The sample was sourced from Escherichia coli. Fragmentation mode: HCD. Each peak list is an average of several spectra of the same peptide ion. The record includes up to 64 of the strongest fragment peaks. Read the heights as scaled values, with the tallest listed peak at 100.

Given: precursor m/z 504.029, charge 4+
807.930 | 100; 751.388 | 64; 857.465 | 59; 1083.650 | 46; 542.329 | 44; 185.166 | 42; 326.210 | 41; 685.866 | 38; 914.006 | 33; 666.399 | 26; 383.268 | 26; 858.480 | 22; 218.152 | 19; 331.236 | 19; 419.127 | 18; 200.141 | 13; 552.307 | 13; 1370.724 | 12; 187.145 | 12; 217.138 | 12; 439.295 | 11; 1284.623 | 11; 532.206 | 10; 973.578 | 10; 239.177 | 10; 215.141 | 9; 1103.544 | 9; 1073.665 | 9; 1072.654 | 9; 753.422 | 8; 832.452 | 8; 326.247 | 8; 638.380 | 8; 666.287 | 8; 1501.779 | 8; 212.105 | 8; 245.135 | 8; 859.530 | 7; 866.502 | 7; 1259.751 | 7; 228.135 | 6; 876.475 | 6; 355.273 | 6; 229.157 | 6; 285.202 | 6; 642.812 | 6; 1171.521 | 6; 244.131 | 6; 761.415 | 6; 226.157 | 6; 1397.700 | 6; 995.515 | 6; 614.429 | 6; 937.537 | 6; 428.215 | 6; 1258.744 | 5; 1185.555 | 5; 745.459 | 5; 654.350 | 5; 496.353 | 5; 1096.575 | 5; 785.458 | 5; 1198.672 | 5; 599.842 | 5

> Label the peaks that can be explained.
{"y2": 218.152, "y3": 331.236, "y6": 614.429, "y10": 1083.650, "y10++": 542.329, "y11": 1198.672, "y11++": 599.842, "y13": 1370.724, "y13++": 685.866, "b4": 383.268, "b5": 496.353, "y2-H2O": 200.141, "a4": 355.273, "int. IVI": 326.247, "int. PKEDLA": 654.350}

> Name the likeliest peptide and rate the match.
AVIVIM[+15.9949]GDDPKEDLAVLAK (99%)

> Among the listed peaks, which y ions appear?
y2, y3, y6, y10, y11 and y13.